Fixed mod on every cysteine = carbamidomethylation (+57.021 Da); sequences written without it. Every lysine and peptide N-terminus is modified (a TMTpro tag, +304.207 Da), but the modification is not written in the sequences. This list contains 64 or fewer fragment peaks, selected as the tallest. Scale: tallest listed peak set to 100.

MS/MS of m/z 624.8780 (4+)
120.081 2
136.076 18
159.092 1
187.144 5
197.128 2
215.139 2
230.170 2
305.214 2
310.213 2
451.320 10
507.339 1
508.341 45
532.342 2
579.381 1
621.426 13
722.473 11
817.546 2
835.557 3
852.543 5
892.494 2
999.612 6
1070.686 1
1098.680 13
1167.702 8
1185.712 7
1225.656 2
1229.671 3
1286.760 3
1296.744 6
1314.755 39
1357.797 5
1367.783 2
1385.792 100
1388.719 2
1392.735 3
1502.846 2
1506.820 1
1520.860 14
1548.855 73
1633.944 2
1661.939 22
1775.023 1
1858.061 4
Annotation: {"imm. F": 120.081, "imm. Y": 136.076, "internal LT-28": 187.144, "internal LT-18": 197.128, "internal LT": 215.139, "cleaved tag": 305.214, "y1": 451.320, "y2": 508.341, "y3": 621.426, "y4": 722.473, "y5-18": 817.546, "y5": 835.557, "b2": 852.543, "b3": 999.612, "a4": 1070.686, "b4": 1098.680, "b5-18": 1167.702, "b5": 1185.712, "a6": 1286.760, "b6-18": 1296.744, "b6": 1314.755, "a7": 1357.797, "b7-18": 1367.783, "b7": 1385.792, "a8": 1520.860, "b8": 1548.855, "a9": 1633.944, "b9": 1661.939, "b10": 1775.023, "b11-18": 1858.061}
Best hit: KDFVSEAYLLTLGK
Est. probability: 55%
Other candidates: KDFVSEAYLITLGK 45%
These differ only by I and L, which have the same mass.
Measured neutral mass: 2495.483 Da

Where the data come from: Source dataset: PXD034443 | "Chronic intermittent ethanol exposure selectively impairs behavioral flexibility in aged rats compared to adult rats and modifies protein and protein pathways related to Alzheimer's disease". Origin (species): Rattus norvegicus. Conditions of this sample: material: hippocampus; time: young adult (8 weeks old at start); tmt mix: ethanol gavage and water gavage rats; fraction: 16. Digest: trypsin. Run on Q Exactive HF.